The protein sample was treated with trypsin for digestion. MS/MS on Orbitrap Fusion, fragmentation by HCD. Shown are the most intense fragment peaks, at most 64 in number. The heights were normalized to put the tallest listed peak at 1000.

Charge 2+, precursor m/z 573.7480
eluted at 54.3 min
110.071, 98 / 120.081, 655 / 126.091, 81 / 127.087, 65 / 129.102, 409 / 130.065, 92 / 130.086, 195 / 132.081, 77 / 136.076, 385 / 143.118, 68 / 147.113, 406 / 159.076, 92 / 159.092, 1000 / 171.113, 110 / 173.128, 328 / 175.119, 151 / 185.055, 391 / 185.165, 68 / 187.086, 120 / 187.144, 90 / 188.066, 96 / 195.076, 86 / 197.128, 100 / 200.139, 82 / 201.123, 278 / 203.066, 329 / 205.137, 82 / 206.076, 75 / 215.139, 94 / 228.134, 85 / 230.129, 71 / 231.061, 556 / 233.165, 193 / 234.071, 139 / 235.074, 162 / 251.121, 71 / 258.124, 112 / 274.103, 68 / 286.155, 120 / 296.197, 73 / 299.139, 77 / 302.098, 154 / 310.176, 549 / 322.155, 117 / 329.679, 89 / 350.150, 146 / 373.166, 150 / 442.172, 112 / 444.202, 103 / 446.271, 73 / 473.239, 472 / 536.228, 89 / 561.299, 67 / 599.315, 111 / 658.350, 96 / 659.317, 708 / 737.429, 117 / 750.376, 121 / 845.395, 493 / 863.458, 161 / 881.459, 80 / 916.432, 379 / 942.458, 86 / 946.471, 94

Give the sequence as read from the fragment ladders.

The precursor appears at m/z 573.7480 with charge 2+; its neutral mass is 1145.481 Da.

y ladder as read from the C-terminus, with water plus a proton (19.018) as the base:
y1 147.113: +128.095 = K
y2 310.176: +163.063 = Y
y3 473.239: +163.063 = Y
y4 659.317: +186.078 = W
y5 845.395: +186.078 = W
y6 916.432: +71.037 = A
The gap from the last y ion to the whole peptide (MH+) is 230.06, which corresponds to a gap consistent with D + D

b ladder from the N-terminus, baseline proton = 1.007:
b2 231.061: +230.054 = a gap consistent with D + D
b3 302.098: +71.037 = A

Result: <230.054>AWWYYK, incomplete where a mass is shown.

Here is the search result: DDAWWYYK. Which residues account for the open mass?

230.054 Da is DD, whose residues add up to 230.054.
The peptide's calculated mass is 1145.482 Da.

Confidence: confident, 99%
Ions assigned: y1 = 147.113, y2 = 310.176, y3 = 473.239, y4 = 659.317, y5 = 845.395, y6 = 916.432, b2 = 231.061, b3 = 302.098, y1-18 = 129.102, y1-17 = 130.086, a2 = 203.066, a3 = 274.103, int AW-28 = 230.129, int AW = 258.124, int WY-28 = 322.155, int WY = 350.150, int WW = 373.166, int AWW = 444.202, int WWY = 536.228, Imm-Y = 136.076, Imm-W = 159.092